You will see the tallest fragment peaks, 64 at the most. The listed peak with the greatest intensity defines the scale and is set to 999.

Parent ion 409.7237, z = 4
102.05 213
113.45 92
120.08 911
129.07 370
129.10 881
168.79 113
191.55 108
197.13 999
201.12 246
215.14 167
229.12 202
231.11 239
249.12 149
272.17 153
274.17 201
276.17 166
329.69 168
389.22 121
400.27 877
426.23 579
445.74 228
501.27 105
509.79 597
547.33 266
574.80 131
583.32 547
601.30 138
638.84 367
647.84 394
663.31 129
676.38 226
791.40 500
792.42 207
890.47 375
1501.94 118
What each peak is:
120.08	immonium F
129.10	y1-H2O+
400.27	y3+
509.79	y8++
583.32	y9++
791.40	y6+
647.84	y10++
890.47	y7+
638.84	y10-H2O++
547.33	y4+
201.12	int(VE-CO)
445.74	y7++
676.38	y5+
102.05	a1+
229.12	int(VE)
274.17	y4++
329.69	y5-H2O++
215.14	a2+
276.17	int(FK)
389.22	y9+++
Assignment: EIVEFKVDEFPRK
How sure: 99%
Precursor error: -0.7 ppm
Matched intensity: 68%
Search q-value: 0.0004
Protein match: Acetyl-CoA acetyltransferase (CPZ25_015195, A0A4V1GMA6)
Protein positions: 210-222
Neutral mass: 1634.866 Da

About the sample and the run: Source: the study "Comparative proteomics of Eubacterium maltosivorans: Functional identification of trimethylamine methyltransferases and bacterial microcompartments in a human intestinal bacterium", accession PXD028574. Organism of origin: Eubacterium maltosivorans. Eubacterium maltosivorans, a human gut bacterium, was grown on different quaternary amines (carnitine, choline, betaine) and a further condition to identify proteins such as trimethylamine methyltransferases and bacterial microcompartment proteins involved in their degradation. Each condition was done in two biological replicates and analysed by shotgun proteomics. Sample details: material: cells; medium: basal medium with 2.5 g/L peptone and 2.5 g/L yeast extract; treatment: betaine; dose: 20 mM; time: late exponential phase. The enzyme used for digestion was trypsin. The instrument in this experiment was Orbitrap Exploris 480; ions were fragmented by HCD.